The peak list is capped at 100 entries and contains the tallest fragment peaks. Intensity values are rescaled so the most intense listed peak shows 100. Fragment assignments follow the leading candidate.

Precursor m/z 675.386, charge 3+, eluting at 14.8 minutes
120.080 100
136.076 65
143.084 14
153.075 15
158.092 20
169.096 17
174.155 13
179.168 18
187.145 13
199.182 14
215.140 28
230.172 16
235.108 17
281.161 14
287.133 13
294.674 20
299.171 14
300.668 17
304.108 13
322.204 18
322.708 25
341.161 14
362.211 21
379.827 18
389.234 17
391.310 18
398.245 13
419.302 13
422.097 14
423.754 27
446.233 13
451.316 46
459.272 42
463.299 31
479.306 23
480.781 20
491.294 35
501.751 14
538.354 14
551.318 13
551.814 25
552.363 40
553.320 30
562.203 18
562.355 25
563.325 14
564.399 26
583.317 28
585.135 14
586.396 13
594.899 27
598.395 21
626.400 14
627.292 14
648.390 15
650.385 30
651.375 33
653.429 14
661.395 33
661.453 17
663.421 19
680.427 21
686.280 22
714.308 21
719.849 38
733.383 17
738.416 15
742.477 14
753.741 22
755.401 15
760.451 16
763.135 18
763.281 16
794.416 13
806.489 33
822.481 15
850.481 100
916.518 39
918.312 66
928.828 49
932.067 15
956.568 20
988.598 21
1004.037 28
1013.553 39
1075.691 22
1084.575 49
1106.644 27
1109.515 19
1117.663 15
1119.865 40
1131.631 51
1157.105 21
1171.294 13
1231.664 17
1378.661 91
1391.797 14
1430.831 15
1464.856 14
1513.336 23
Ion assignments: 451.316 = y(1); 552.363 = y(2); 680.427 = y(3); 491.294 = b(1); 850.481 = b(4); 1013.553 = b(5); 1084.575 = b(6); 1231.664 = b(7); 463.299 = a(1); 822.481 = a(4); 120.080 = F immonium; 136.076 = Y immonium
ID: [+304.2071]-WPYVYAFLQTK[+304.2071], almost certain, 99%
Modifications: a TMTpro tag on the N-terminus and a TMTpro tag on K11
Protein's organism: Homo sapiens
Stretches of unproven order: P2-V4

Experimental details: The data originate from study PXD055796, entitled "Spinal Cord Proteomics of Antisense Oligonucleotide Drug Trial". This one is from Homo sapiens. Conditions of this sample: run type: fraction series; material: spinal cord tissue; extract: high-pH reversed-phase peptide fraction; fraction: 58. Cleavage enzyme: trypsin. Tandem mass spectra were obtained on Orbitrap Astral by means of HCD fragmentation.